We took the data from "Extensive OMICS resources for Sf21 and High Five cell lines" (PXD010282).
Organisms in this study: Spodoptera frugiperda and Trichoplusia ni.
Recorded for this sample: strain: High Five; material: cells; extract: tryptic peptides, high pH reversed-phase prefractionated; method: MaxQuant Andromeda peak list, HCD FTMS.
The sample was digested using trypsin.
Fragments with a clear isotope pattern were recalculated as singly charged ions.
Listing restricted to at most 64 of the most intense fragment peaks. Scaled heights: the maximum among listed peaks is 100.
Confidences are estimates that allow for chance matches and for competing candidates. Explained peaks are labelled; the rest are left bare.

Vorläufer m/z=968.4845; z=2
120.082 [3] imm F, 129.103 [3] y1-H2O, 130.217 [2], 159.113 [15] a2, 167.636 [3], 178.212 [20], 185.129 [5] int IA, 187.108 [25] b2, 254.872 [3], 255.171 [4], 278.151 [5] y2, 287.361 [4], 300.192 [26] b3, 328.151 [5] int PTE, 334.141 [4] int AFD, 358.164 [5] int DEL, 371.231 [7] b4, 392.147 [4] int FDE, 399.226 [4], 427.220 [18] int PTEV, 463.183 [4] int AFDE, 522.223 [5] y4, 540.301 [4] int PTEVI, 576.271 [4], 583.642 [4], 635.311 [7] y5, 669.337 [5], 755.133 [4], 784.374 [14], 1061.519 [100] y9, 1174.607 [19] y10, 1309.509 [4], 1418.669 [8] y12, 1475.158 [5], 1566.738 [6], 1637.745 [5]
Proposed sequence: SVIAFDELPTEVIEDMK
P(correct): 99%
Calculated mass: 1934.9547 Da; Mass error: -0.1 ppm; Share of listed intensity explained: 75%; Bonds covered: 9 of 16; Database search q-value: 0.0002; Protein's organism: Trichoplusia ni; Precursor neutral mass: 1934.954 Da; Order not fixed by the main ion series: S1-V2, D6-E7, P9-V12, E14-D15, M16-K17